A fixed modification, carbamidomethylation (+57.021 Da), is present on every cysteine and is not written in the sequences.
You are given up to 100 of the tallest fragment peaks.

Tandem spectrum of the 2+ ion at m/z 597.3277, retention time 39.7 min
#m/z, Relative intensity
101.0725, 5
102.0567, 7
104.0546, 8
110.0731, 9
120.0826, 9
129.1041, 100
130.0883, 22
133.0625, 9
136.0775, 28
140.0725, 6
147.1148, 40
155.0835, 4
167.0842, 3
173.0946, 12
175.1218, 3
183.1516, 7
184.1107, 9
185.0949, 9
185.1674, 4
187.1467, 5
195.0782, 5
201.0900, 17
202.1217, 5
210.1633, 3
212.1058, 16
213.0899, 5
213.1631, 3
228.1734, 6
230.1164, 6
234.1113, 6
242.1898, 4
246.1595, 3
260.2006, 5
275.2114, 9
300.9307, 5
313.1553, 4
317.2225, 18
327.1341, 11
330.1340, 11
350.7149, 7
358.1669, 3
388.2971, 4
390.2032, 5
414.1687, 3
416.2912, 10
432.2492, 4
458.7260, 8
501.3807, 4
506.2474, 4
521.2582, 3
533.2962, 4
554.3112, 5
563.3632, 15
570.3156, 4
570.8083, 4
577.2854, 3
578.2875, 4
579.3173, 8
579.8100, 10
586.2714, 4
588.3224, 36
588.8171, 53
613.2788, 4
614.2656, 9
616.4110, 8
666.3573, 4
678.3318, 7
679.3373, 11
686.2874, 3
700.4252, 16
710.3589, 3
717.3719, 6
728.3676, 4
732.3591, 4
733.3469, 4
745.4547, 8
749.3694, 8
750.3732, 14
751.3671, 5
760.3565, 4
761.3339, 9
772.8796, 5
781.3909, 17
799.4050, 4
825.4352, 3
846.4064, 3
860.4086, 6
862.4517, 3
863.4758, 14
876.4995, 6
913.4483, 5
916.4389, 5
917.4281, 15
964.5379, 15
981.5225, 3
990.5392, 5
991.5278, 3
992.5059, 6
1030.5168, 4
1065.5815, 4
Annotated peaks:
ion	m/z
y1	147.11
y2	260.20
y3	317.22
y4	416.29
y5	563.36
y6	700.43
y6^2	350.71
y7^2	432.25
y8	964.54
y9	1065.58
y9^2	533.30
b2	230.12
y1-18	129.10
y1-17	130.09
y2-18	242.19
b2-18	212.11
b2-17	213.09
b3-18	313.16
b5-18	613.28
b5-17	614.27
b6-18	760.36
b6-17	761.33
b7-17	860.41
b8-18	916.44
b8-17	917.43
b8-18^2	458.73
b9-17	1030.52
a1	101.07
a2	202.12
parent-18^2	588.32
parent-17^2	588.82
Imm-H	110.07
Imm-F	120.08
Imm-Y	136.08
Call: QTTYHFVGIK (prob. 0.99)
PTMs: none; Theoretical neutral mass: 1192.6241 Da; Precursor mass error: +14.1 ppm; Bonds covered: 9 of 9; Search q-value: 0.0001; Protein match: UDP-N-acetylmuramate--L-alanine ligase (murC, A0AAW9K8G0); Location: 4-13; Species: Carnobacterium maltaromaticum; Observed mass: 1192.641 Da; Order not fixed by the main ion series: none
Probable second peptide in the scan: KVPNDSSANMEDILKK (3+, m/z 596.99): b2 228.17, y2 275.21, y3 388.30, y4 501.38, y5 616.41, b7 728.37, y6 745.45, b8 799.41, y7 876.50, b9 913.45, y8 990.54

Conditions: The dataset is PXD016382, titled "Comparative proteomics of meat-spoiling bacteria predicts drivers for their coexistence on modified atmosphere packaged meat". Recorded for this sample: material: bacterial cells; medium: meat simulation medium; time: exponential growth phase. Protein digestion was performed with trypsin. The instrument in this experiment was Q Exactive HF-X; ions were fragmented by HCD.